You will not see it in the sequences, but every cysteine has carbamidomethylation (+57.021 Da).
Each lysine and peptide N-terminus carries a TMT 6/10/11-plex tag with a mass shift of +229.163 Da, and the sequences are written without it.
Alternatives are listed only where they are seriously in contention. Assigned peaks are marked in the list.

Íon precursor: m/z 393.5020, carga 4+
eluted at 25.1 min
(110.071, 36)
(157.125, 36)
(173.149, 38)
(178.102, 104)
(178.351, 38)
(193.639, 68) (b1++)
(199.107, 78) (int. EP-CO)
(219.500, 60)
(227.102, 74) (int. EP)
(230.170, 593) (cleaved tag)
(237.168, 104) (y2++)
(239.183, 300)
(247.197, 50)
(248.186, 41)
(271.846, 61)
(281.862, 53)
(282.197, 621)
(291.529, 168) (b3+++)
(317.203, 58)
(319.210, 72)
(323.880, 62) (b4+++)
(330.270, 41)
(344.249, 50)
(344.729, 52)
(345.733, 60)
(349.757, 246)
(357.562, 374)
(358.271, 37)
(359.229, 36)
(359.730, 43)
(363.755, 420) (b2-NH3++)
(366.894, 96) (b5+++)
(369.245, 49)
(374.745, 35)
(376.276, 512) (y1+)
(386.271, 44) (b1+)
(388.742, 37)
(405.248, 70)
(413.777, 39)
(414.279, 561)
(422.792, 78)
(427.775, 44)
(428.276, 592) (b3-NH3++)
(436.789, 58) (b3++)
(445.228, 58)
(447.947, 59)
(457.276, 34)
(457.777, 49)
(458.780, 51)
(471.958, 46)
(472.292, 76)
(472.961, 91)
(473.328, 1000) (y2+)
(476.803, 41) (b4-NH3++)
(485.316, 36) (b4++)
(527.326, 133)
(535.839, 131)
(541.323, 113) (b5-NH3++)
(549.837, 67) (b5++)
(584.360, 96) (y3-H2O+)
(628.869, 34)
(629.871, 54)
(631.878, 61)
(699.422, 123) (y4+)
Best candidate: RKEPEPK - probable, 95%
PTMs: only the fixed ones
Theoretical neutral mass: 1569.9811 Da
Precursor mass error: -1.4 ppm
Intensity explained: 50%
Cleavages seen: 5 of 6
Precursor neutral mass: 1569.979 Da

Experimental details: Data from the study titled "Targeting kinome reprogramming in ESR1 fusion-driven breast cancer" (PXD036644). Species in the dataset: Homo sapiens and Mus musculus. Recorded for this sample: material: patient-derived xenograft tumor; clinical group: ER-positive breast cancer; fraction: 05. Digestion: trypsin. The peptide ions were fragmented by HCD; the mass spectrometer was LTQ Orbitrap.